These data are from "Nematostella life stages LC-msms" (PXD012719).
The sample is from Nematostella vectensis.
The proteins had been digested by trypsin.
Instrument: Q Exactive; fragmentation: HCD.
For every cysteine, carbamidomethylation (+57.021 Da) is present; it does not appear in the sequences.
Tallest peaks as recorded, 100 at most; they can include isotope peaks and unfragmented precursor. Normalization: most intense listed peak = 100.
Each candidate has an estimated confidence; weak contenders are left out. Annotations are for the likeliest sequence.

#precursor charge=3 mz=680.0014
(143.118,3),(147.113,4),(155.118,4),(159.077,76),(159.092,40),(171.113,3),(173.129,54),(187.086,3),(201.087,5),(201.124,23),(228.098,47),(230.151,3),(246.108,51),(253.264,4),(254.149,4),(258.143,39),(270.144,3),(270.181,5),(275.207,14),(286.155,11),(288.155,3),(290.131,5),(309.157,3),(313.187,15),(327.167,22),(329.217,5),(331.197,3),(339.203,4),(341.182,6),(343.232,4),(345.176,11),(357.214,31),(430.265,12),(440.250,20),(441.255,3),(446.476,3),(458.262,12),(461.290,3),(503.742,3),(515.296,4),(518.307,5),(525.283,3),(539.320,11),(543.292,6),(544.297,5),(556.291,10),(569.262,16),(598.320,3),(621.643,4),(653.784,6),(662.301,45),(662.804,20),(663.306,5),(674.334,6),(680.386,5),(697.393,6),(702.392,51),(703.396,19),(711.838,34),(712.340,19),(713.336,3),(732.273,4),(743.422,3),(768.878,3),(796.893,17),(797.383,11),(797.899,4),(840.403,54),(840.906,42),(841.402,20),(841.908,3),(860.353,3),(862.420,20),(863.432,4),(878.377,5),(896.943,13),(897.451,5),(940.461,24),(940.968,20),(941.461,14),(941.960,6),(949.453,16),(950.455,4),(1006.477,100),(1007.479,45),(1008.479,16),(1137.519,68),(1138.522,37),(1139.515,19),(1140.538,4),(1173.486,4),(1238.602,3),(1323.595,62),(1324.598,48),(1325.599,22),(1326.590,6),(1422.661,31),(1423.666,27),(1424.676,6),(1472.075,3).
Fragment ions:
mz,ion
147.113,y1
275.207,y2
461.290,y3
518.307,y4
702.392,y6
862.420,y7
949.453,y8
1006.477,y9
503.742,y9²⁺
1137.519,y10
569.262,y10²⁺
1323.595,y11
662.301,y11²⁺
1422.661,y12
711.838,y12²⁺
796.893,y14²⁺
840.403,y15²⁺
896.943,y16²⁺
940.461,y17²⁺
159.077,b2
246.108,b3
653.784,y11-NH3²⁺
228.098,b3-H2O
341.182,b4-H2O
598.320,b7-H2O
697.393,b8-H2O
143.118,int(GI-CO)
171.113,int(GI)
173.129,int(SL-CO)
201.124,int(SL)
258.143,int(LSG)
270.144,int(SLS-H2O)
270.181,int(GIV)
286.155,int(VW)
288.155,int(SLS)
345.176,int(SLSG)
357.214,int(SGIV)
556.291,int(PSGWK)
159.092,immonium W
662.804,y11²⁺ 13C
663.306,y11²⁺ 13C2
703.396,y6 13C
712.340,y12²⁺ 13C
840.906,y15²⁺ 13C
841.402,y15²⁺ 13C2
841.908,y15²⁺ 13C3
897.451,y16²⁺ 13C
940.968,y17²⁺ 13C
950.455,y8 13C
1007.479,y9 13C
1008.479,y9 13C2
1138.522,y10 13C
1324.598,y11 13C
1325.599,y11 13C2
1326.590,y11 13C3
1423.666,y12 13C
1424.676,y12 13C2
Best candidate: SASLSGIVWMGSCPSGWKK - 99%
Modifications: only the fixed ones | Chemical formula: C90H140N24O26S2 | Precursor error: +0.6 ppm | Share of listed intensity explained: 84% | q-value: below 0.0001 | Residues whose order the peaks leave open: S1-A2, G6-I7, P14-S15